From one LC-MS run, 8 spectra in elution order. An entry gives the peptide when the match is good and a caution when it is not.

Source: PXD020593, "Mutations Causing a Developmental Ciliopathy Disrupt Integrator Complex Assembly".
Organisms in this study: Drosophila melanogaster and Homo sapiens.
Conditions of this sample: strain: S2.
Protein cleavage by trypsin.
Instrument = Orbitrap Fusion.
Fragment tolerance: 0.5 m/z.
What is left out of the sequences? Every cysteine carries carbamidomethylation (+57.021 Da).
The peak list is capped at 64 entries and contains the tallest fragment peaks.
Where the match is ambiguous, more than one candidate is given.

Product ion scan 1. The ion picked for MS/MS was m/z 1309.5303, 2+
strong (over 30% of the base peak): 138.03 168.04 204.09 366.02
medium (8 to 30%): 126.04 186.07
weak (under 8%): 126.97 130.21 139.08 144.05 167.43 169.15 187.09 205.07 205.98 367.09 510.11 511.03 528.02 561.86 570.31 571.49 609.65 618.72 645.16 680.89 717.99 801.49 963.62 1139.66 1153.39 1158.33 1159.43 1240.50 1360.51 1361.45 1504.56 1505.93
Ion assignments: -
Candidate sequences: no peptide assigned

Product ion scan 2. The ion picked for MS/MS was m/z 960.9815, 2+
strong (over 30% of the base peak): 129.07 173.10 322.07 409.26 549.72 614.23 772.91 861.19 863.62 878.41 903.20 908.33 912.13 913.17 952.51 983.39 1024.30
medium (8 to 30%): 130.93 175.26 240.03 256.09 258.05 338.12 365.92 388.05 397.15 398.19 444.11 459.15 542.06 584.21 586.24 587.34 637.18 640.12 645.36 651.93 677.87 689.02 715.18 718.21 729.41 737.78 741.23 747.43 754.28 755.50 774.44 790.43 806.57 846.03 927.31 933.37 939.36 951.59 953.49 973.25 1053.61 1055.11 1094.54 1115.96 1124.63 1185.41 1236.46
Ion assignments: -
Candidate sequences: unidentified

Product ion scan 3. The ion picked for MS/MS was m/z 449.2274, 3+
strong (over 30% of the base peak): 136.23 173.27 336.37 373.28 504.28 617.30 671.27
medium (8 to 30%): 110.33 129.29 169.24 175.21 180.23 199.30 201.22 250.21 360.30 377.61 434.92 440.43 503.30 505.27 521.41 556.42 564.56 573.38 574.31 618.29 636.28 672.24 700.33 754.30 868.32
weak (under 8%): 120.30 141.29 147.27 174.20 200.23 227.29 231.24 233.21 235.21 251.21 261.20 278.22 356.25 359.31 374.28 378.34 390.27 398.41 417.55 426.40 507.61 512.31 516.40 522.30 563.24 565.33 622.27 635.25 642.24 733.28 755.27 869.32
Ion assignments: -
Candidate sequences: none found

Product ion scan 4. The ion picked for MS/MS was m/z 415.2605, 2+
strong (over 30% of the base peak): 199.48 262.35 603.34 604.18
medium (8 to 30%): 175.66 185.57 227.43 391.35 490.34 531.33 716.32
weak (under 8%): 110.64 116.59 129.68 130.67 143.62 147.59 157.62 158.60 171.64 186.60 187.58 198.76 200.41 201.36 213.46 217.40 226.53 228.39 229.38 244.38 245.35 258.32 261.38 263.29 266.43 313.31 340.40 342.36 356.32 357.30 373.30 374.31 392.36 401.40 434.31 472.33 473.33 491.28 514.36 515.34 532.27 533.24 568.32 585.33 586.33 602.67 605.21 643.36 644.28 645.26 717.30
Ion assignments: [(262.35, "y2 +SR"), (391.35, "y3 +E"), (490.34, "y4 +V"), (603.34, "y5 +L"), (716.32, "y6 +I"), (227.43, "b2 +LI"), (340.40, "b3 +L"), (374.31, "y3-NH3"), (473.33, "y4-NH3"), (586.33, "y5-NH3"), (199.48, "a2"), (392.36, "y3 isotope"), (491.28, "y4 isotope"), (604.18, "y5 isotope"), (717.30, "y6 isotope")]
Candidate sequences:
1) LILVESR (confidence 80%)

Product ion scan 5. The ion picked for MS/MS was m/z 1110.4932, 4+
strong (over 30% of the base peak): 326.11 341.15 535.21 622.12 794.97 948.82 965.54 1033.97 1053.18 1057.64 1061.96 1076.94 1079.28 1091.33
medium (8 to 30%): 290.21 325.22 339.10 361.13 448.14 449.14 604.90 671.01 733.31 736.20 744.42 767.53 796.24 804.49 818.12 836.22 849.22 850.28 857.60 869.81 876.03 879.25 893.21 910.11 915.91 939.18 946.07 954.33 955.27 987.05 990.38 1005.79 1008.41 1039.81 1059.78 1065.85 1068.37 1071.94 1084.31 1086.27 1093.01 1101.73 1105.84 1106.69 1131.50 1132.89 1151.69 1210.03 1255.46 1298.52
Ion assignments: -
Candidate sequences: unassigned

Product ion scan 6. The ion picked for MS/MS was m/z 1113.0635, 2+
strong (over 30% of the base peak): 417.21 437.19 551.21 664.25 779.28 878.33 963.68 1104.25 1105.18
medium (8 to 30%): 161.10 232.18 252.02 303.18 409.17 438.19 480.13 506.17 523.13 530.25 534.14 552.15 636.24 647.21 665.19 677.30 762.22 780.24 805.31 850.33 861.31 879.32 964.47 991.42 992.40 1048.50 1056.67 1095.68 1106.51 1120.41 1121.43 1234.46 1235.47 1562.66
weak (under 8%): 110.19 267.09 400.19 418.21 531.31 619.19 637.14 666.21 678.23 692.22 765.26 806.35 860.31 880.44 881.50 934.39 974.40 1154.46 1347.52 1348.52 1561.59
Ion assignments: -
Candidate sequences: no confident match

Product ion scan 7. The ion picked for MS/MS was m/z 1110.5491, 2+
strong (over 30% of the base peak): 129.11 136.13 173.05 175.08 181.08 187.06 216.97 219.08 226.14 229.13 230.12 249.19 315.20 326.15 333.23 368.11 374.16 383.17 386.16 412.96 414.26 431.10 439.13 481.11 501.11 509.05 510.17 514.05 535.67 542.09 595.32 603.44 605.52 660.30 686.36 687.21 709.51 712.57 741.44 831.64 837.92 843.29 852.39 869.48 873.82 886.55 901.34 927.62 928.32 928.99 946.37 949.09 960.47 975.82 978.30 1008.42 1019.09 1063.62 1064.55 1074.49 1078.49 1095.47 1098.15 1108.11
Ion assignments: [(414.26, "y4"), (686.36, "y8"), (1063.62, "y11 +YLT"), (173.05, "b2 +DG"), (129.11, "y1-H2O"), (136.13, "Y immonium"), (1064.55, "y11 isotope")]
Candidate sequences:
1) DGGIASNWQDIYLTGGASPGIK (confidence 70%)

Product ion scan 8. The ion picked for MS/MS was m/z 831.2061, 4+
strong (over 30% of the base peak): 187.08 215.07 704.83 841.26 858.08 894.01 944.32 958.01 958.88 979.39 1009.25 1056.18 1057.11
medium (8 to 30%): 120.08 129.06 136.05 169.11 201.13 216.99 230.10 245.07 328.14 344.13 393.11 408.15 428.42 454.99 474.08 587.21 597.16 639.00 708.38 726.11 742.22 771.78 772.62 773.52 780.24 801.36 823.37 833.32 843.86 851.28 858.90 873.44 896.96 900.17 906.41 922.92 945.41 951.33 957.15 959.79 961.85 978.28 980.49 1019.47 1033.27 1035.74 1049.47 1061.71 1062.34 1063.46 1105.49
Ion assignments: -
Candidate sequences: unidentified